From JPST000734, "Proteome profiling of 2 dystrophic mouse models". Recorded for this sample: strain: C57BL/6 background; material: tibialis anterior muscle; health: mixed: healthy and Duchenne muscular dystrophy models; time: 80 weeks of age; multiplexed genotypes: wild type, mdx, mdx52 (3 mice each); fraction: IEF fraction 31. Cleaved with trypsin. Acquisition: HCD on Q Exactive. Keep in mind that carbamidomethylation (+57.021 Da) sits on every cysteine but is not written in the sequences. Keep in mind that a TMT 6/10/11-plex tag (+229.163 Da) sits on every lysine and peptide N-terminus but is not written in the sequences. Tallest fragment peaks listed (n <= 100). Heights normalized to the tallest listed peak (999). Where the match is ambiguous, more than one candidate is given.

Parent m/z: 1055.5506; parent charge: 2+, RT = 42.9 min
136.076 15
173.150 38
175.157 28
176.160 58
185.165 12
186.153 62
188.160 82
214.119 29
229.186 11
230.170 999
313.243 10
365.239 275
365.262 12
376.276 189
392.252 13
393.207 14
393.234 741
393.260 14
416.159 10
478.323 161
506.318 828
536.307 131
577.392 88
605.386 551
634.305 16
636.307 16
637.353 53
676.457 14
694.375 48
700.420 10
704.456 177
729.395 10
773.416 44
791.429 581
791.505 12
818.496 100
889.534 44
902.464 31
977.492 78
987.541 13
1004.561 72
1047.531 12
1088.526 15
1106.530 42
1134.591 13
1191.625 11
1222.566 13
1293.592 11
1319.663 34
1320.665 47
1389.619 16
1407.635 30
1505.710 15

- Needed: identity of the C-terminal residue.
  K, that is, lysine.

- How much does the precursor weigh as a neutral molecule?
  Result 2109.087 Da; calc: (m/z − 1.00728) × 2.

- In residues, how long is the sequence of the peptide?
  A total of 15 residues.

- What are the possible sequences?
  {"YLVVNADEGEPGTCK": "99%"}

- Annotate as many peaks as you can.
  136.076: Imm-Y
214.119: internal VN
230.170: tag ion
365.239: a1
376.276: y1
393.234: b1
416.159: internal PGTC
478.323: a2
506.318: b2
536.307: y2
577.392: a3
605.386: b3
637.353: y3
676.457: a4
694.375: y4
704.456: b4
773.416: y5-H2O
791.429: y5
818.496: b5
889.534: b6
902.464: y6-H2O
977.492: y7
987.541: b7-NH3
1004.561: b7
1088.526: y8-H2O
1106.530: y8
1319.663: b10
1320.665: b10 iso1
1389.619: y11-NH3
1505.710: y12